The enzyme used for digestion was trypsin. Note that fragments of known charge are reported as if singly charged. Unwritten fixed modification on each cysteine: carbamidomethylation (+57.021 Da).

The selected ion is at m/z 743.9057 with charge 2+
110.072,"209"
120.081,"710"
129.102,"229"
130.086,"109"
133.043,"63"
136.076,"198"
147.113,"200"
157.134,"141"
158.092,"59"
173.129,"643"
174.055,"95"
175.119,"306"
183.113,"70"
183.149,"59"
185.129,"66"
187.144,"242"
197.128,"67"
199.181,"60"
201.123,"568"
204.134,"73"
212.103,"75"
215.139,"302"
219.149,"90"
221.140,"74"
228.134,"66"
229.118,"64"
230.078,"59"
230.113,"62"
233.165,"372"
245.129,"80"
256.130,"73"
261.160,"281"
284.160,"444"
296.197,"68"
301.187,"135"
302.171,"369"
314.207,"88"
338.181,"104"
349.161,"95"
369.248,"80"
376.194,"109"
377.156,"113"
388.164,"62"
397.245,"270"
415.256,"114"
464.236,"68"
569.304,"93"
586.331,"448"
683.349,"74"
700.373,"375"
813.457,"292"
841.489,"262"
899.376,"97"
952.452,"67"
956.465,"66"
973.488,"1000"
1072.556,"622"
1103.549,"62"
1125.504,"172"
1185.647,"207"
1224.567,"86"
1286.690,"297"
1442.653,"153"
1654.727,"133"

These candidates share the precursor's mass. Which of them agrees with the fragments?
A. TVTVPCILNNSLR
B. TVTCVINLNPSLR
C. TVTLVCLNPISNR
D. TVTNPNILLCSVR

Answer: C

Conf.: secure
Identified fragments:
ion	m/z
imm C(cam)	133.043
y1-NH3	158.092
a2	173.129
y1	175.119
b2-H2O	183.113
int TL-CO	187.144
int TL-H2O	197.128
b2	201.123
int NP	212.103
int TL	215.139
int LN	228.134
b3-H2O	284.160
int VTL-H2O	296.197
b3	302.171
int VTL	314.207
y3	376.194
int CLN	388.164
b4-H2O	397.245
b4	415.256
y5-NH3	569.304
y5	586.331
y6-NH3	683.349
y6	700.373
y7	813.457
y8-NH3	956.465
y8	973.488
y9	1072.556
y10	1185.647
y11	1286.690